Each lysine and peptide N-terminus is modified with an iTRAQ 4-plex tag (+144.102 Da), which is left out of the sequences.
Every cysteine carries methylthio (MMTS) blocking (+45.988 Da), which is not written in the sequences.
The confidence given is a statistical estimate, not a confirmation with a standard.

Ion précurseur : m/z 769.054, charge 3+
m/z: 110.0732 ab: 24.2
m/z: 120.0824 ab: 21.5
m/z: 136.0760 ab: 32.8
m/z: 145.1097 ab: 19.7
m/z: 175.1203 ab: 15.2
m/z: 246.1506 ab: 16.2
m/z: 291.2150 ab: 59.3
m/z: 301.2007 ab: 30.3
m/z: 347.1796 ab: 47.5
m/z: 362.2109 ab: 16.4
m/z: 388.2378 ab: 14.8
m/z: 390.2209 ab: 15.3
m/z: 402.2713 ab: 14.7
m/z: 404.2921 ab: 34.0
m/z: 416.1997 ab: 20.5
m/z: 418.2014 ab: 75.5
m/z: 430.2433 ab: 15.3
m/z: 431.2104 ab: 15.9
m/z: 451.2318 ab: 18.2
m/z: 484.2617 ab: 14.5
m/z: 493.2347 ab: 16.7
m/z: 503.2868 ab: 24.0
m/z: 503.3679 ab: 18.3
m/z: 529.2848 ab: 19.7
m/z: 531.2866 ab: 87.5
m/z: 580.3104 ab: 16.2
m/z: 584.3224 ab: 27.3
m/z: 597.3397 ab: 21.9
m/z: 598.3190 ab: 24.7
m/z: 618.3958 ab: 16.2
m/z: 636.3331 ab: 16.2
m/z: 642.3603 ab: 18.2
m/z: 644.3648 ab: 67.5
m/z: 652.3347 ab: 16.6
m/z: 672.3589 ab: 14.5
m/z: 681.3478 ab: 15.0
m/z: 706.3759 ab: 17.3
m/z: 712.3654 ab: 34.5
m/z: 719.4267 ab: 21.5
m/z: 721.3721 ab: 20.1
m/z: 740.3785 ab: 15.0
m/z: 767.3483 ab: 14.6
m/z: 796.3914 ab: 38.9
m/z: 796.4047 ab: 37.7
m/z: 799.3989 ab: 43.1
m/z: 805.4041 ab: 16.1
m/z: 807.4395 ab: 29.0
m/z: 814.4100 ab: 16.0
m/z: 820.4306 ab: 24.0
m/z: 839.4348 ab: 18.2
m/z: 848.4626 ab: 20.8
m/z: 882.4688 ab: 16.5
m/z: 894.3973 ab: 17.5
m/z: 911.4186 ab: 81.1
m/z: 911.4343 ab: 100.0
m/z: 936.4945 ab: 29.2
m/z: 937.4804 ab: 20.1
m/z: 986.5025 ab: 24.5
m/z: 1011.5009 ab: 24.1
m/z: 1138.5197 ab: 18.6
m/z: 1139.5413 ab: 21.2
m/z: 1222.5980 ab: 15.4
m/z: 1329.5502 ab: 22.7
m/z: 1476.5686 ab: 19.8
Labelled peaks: 120.0824 imm F, 136.0760 imm Y, 145.1097 intact tag, 291.2150 y1, 404.2921 y2, 418.2014 b3, 503.3679 y3, 531.2866 b4, 618.3958 y4, 644.3648 b5, 807.4395 b6
Putative peptide: SDAILYVSDDSFETDVLK
Probability: 0.90
Alternatives: none
Calculated mass: 2304.1617 Da
Matched intensity: 27%
Observed mass: 2304.140 Da
Order not fixed by the main ion series: S1-A3, V7-T14

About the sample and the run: Species sampled: Acidithiobacillus ferrooxidans ATCC 53993. Experimental condition: strain: ATCC 53993; material: cells; itraq mix: control (114), adapted to 100 mM CdSO4 (115), 60 min shock in 75 mM CdSO4 (116). Proteins were digested with trypsin. Spectra were acquired on TripleTOF 5600.